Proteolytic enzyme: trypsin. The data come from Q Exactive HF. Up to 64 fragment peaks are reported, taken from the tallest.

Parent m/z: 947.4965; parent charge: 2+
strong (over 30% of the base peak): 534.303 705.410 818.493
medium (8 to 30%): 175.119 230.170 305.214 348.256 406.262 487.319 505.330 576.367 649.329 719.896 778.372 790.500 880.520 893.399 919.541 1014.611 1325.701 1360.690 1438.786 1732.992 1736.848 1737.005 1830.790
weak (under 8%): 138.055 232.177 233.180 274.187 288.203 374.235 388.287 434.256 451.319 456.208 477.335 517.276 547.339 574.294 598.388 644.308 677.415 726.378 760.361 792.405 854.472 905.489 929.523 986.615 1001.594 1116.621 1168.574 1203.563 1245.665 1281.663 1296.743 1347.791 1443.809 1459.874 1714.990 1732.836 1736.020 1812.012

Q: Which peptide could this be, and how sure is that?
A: [+304.2071]-C[+47.9847]LK[+304.2071]DEDPYVR
Posterior probability: 0.90

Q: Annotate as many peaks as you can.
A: [(175.119, "y1"), (274.187, "y2"), (534.303, "y4"), (649.329, "y5"), (778.372, "y6"), (893.399, "y7"), (1325.701, "y8"), (1438.786, "y9"), (719.896, "y9^2"), (456.208, "b1"), (1001.594, "b3"), (1116.621, "b4"), (1245.665, "b5"), (1360.690, "b6"), (517.276, "y4-17"), (760.361, "y6-18"), (792.405, "internal-K[+304.2071]DED"), (305.214, "tag ion")]

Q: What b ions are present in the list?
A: b1, b3, b4, b5 and b6.